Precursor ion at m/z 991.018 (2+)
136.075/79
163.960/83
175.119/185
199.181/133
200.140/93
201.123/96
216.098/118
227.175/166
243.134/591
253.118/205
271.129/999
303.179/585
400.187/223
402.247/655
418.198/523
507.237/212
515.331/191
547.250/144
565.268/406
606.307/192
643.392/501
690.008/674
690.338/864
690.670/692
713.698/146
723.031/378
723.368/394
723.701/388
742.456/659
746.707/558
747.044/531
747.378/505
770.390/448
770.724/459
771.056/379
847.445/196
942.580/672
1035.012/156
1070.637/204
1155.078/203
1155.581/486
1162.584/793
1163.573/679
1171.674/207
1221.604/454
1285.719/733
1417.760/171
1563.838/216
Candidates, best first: {"[Acetyl]-EVFFMNTQSIVQLVQR": "85%"}
Calculated mass: 1980.0139 Da
Explained intensity: 45%
From protein: Acetyl-CoA carboxylase 1 (ACACA, Q13085)
Protein positions: 959-974
Organism: Homo sapiens
Observed mass: 1980.021 Da
Order not shown by the fragments: E1-V2, S9-I10
Peak labels: 175.119 y1; 303.179 y2; 402.247 y3; 515.331 y4; 643.392 y5; 742.456 y6; 942.580 y8; 1070.637 y9; 1171.674 y10; 1285.719 y11; 1563.838 y13; 271.129 b2; 418.198 b3; 565.268 b4; 847.445 y14-17^2; 253.118 b2-18; 400.187 b3-18; 547.250 b4-18; 243.134 a2; 201.123 int SI; 216.098 int NT

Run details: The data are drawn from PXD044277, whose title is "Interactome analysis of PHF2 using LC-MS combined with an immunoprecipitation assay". organism=Homo sapiens. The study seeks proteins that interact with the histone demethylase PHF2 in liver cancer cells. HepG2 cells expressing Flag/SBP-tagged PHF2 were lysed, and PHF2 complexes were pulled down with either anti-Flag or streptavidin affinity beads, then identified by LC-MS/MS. HepG2 cells transfected with Flag/SBP-PHF2; anti-Flag or streptavidin affinity pull-down; SDS-PAGE, in-gel reduction, alkylation and trypsin digestion; nanoLC (Easy nLC-1000) Q Exactive, data-dependent top-20 MS/MS, 70 min gradient. Recorded for this sample: strain: HepG2; material: cells; genotype: overexpression of Flag/SBP-tagged PHF2; extract: streptavidin affinity pull-down; treatment: bait: Flag/SBP-PHF2. Proteolysis: trypsin. Spectra were recorded on Q Exactive using HCD fragmentation.